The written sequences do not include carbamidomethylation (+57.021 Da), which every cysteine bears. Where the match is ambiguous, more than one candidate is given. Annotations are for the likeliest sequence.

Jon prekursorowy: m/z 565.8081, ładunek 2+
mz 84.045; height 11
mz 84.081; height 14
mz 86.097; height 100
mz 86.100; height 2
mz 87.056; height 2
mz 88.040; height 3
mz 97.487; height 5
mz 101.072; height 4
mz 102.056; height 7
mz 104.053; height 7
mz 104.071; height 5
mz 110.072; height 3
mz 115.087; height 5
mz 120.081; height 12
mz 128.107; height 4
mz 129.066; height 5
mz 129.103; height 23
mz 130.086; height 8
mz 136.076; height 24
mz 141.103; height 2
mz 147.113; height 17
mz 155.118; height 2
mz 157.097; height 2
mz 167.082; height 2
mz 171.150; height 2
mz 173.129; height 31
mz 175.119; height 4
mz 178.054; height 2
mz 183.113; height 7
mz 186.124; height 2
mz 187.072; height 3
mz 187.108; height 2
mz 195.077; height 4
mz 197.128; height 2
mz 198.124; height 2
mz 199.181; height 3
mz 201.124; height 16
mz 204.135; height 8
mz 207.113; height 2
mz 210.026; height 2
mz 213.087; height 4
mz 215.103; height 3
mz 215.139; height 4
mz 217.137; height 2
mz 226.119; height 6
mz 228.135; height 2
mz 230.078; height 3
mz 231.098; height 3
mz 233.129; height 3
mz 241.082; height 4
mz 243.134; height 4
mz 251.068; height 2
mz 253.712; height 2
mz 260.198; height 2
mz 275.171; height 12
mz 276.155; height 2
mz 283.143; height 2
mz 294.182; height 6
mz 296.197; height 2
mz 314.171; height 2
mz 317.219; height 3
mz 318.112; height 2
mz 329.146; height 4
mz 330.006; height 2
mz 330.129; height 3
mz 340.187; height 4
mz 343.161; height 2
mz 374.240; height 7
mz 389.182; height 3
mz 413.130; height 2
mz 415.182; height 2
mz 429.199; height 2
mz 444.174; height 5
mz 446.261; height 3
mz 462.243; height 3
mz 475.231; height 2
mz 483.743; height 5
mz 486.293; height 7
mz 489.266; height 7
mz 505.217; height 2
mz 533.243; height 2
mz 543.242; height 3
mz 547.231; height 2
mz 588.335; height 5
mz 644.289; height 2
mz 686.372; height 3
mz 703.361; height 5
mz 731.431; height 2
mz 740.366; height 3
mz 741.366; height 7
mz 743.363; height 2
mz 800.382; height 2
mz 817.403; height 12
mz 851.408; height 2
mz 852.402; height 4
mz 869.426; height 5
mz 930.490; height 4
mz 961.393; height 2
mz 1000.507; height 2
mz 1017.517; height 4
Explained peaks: [(147.113, "y1+ +K"), (204.135, "y2+ +G"), (275.171, "y3+ +A"), (374.240, "y4+ +V"), (489.266, "y5+ +D"), (588.335, "y6+ +V"), (703.361, "y7+ +D"), (817.403, "y8+ +N"), (930.490, "y9+ +I"), (1017.517, "y10+ +S"), (201.124, "b2+ +LS"), (129.103, "y1-H2O+"), (130.086, "y1-NH3+"), (186.124, "y2-H2O+"), (187.108, "y2-NH3+"), (800.382, "y8-NH3+"), (183.113, "b2-H2O+"), (296.197, "b3-H2O+"), (173.129, "a2+"), (101.072, "internal AG-CO"), (129.066, "internal AG"), (215.103, "internal DV"), (228.135, "internal IN"), (230.078, "internal ND"), (314.171, "internal VDV"), (329.146, "internal NDV"), (330.129, "internal DVD"), (343.161, "internal IND"), (429.199, "internal DVDV"), (444.174, "internal NDVD"), (84.081, "imm K-NH3"), (86.097, "imm L/I"), (87.056, "imm N"), (88.040, "imm D")]
Leading candidate: LSINDVDVAGK
Estimated probability: 0.99
Runners-up: none close
Mods: none
Calculated mass: 1129.5979 Da
Mass error: +3.3 ppm
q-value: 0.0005

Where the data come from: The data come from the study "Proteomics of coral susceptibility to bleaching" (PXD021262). Sample details: organism: Montipora capitata; material: coral tissue and skeletal matrix. The proteins had been digested by trypsin. Acquisition details: instrument Q Exactive, fragmentation HCD.